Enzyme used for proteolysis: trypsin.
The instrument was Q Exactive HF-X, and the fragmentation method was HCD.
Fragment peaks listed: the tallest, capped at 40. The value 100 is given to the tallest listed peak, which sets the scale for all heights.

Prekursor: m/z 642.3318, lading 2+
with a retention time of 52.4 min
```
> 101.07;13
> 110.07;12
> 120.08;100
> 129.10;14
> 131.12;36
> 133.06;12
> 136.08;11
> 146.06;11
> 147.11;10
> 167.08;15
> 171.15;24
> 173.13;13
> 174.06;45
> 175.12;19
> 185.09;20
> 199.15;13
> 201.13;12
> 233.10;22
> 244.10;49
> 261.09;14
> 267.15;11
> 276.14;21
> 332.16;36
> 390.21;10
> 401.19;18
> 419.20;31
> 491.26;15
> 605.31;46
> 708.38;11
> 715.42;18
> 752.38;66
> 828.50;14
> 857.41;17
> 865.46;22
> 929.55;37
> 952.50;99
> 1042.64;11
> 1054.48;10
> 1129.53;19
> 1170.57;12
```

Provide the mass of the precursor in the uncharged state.
1282.649 Da; that is (m/z − 1.00728) times 2.

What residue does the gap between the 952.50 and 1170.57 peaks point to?
Taking the difference yields 218.07, in agreement with tryptophan (W) with dioxidation, residue mass 218.07.

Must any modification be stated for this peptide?
Yes, it is modified: dioxidation on W2.

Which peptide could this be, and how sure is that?
LW(+31.99)SLFNTTNR
Assignment confidence: fairly high

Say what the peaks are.
- immonium F, 120.08
- internal-SL-CO, 173.13
- y1, 175.12
- internal-SL, 201.13
- b2, 332.16
- y3, 390.21
- b3-H2O, 401.19
- b3, 419.20
- y4, 491.26
- y5, 605.31
- y6, 752.38
- y7, 865.46
- y8, 952.50
- y9, 1170.57

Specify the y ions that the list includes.
y1, y3, y4, y5, y6, y7, y8 and y9.

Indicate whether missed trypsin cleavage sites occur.
None.

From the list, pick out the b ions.
b2 and b3.

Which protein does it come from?
Phosphoketolase family protein (KII88_08430, A0AB35G1H8, Leuconostoc gelidum), residues 446 to 455; it is shared, with other genes numbering 1.